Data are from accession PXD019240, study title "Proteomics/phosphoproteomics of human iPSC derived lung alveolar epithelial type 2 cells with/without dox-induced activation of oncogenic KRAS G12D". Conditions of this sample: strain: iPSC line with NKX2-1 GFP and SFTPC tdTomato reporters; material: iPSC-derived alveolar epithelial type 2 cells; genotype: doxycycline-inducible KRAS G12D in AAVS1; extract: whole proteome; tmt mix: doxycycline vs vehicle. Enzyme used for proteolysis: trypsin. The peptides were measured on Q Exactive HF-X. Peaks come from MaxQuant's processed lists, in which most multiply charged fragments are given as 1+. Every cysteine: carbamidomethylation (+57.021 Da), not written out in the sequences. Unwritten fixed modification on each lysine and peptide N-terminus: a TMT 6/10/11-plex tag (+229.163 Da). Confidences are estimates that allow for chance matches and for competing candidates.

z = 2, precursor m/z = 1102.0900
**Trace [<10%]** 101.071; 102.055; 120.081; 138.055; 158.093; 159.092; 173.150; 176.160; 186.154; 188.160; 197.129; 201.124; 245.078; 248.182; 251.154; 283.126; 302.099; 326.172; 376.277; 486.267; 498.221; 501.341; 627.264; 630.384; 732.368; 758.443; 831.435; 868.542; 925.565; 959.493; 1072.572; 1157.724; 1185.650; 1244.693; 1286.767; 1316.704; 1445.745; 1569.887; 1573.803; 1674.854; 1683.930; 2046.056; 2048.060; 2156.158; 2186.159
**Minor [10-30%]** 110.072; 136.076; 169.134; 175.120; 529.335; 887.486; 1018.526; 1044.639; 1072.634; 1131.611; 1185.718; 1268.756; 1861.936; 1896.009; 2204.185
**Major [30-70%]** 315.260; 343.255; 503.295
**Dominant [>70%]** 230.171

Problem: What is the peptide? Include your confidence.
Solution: IWTQEMLLQVNDQSLR
P(correct): 99%

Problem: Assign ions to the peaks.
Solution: 101.07 (imm Q), 102.06 (imm E), 158.09 (y1-NH3), 159.09 (imm W), 175.12 (y1), 201.12 (int SL), 230.17 (whole tag), 315.26 (a1), 343.26 (b1), 486.27 (y4-NH3), 501.34 (a2), 503.30 (y4), 529.34 (b2), 630.38 (b3), 732.37 (y6), 758.44 (b4), 831.44 (y7), 887.49 (b5), 959.49 (y8), 1018.53 (b6), 1072.57 (y9), 1131.61 (b7), 1244.69 (b8), 1316.70 (y11), 1445.75 (y12), 1573.80 (y13), 1674.85 (y14)

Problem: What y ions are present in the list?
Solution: y1, y4, y6, y7, y8, y9, y11, y12, y13 and y14.

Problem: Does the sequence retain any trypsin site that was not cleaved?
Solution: No, none.